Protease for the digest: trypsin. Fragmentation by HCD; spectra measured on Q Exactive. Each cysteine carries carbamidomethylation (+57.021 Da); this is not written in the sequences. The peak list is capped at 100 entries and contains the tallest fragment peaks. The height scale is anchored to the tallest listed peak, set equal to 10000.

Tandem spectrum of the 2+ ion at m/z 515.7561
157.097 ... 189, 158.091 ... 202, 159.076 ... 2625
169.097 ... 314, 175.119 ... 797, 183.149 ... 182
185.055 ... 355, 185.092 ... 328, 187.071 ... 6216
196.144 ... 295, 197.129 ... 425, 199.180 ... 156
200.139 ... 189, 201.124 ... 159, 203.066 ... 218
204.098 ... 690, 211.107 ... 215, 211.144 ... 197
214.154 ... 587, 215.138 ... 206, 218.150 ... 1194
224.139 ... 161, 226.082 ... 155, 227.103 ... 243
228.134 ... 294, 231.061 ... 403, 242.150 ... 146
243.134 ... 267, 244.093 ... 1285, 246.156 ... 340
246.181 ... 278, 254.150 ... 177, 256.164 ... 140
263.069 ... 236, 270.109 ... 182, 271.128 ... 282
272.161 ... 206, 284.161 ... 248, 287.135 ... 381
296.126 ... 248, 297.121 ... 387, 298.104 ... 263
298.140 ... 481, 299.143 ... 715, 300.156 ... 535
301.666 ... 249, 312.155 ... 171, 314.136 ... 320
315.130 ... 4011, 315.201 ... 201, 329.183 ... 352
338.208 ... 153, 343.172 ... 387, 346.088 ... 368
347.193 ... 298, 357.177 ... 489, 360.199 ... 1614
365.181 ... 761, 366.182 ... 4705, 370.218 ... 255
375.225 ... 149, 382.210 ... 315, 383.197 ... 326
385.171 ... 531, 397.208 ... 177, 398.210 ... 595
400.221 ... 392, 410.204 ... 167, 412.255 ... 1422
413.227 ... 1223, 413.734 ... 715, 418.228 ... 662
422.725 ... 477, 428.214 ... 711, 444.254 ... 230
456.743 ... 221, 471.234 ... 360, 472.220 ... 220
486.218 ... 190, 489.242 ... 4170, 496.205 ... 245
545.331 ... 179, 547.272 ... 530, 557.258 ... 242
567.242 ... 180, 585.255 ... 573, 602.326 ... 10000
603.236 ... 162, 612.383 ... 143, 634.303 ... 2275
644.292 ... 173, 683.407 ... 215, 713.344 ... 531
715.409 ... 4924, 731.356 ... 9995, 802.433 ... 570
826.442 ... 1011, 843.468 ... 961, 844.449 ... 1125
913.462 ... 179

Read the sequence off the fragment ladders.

For the precursor at m/z 515.7561 in charge state 2+, the neutral mass is 1029.498 Da.

The y ions, taken from the C-terminus, build up from water plus a proton (19.018):
y2 218.150: +199.132 = a gap that could be A + K
y3 347.193: +129.043 = E
y4 418.228: +71.035 = A
y5 547.272: +129.044 = E
y6 634.303: +87.031 = S
y7 731.356: +97.053 = P
y8 844.449: +113.093 = L/I
Step from the final y ion to the whole peptide (MH+): 186.06 = a gap that could be A + D, or E + G

Beginning at a proton (1.007), read the b ions from the N-terminus:
b? 187.071: +186.064 = a gap that could be W, or A + D, or E + G
b? 300.156: +113.085 = L/I
b? 397.208: +97.052 = P

Reading, N- to C-terminus: <186.064>LPSEAE<199.132> (unresolved stretches are given as masses). Any L could be I.

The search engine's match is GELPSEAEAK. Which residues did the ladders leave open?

186.064 Da is GE, whose residues add up to 186.064.
199.132 Da is AK, whose residues add up to 199.132.
The whole peptide comes to 1029.498 Da, against 1029.498 measured.

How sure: 0.99
Labelled peaks:
159.08 a_2
187.07 b_2
200.14 y_2-H2O
201.12 y_2-NH3
218.15 y_2
272.16 a_3
296.13 internal PSE-H2O
300.16 b_3
314.14 internal PSE
329.18 y_3-H2O
347.19 y_3
357.18 y_7-H2O^2
366.18 y_7^2
385.17 internal PSEA
397.21 b_4
400.22 y_4-H2O
418.23 y_4
422.73 y_8^2
547.27 y_5
585.26 internal PSEAEA
634.30 y_6
713.34 y_7-H2O
731.36 y_7
844.45 y_8
Likely interfering peptide: ADQIIENAR [z=2] - y_1 175.12, y_2 246.16, b_3 315.13, y_3 360.20, b_4 428.21, y_4 489.24, y_5 602.33, y_6 715.41, y_7 843.47